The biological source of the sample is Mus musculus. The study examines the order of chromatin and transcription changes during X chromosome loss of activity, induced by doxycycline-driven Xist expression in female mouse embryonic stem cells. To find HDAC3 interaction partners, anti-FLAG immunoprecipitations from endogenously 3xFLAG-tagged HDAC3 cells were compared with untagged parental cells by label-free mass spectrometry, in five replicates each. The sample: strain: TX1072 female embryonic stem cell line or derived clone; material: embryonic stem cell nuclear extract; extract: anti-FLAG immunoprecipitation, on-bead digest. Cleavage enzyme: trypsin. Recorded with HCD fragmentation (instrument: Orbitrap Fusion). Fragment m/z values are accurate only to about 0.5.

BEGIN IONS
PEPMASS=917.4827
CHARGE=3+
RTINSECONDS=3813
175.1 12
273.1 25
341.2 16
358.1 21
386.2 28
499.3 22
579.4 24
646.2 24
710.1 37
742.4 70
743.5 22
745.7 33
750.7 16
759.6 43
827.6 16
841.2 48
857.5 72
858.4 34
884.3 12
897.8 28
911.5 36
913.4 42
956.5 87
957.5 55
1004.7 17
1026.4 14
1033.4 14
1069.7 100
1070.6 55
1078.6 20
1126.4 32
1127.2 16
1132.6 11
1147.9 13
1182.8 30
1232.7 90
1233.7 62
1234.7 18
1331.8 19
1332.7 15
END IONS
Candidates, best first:
  ASNLLLSHKNPDQVYLVDYGLAYR via the M+1 peak [good]
Mods: none; Backbone bonds with an ion: 14 of 23; Order not shown by the fragments: A1-N3, L6-S7, H8-N10, P11-D12, G20-Y23
Interpreted peaks:
| m/z | ion |
|---|---|
| 1069.7 | y9 or y18(2+) |
| 1232.7 | y10 |
| 956.5 | y8 |
| 857.5 | y7 |
| 742.4 | y6 |
| 1233.7 | y10+i |
| 841.2 | b15(2+) |
| 759.6 | b14(2+) |
| 710.1 | b13(2+) |
| 911.5 | p-H2O(3+) |
| 858.4 | y7+i |
| 1126.4 | y19(2+) |
| 1182.8 | y20(2+) |
| 386.2 | b4 |
| 897.8 | b16(2+) |
| 273.1 | b3 |
| 646.2 | b12(2+) |
| 579.4 | y5 |
| 499.3 | b5 |
| 743.5 | y6+i |
| 358.1 | a4 |
| 1078.6 | b10 |
| 1331.8 | y11 |
| 1004.7 | b18(2+) |
| 827.6 | y14-H2O(2+) |
| 750.7 | b14-H2O(2+) |
| 1332.7 | y11+i |
| 1026.4 | y17(2+) |
| 175.1 | y1 |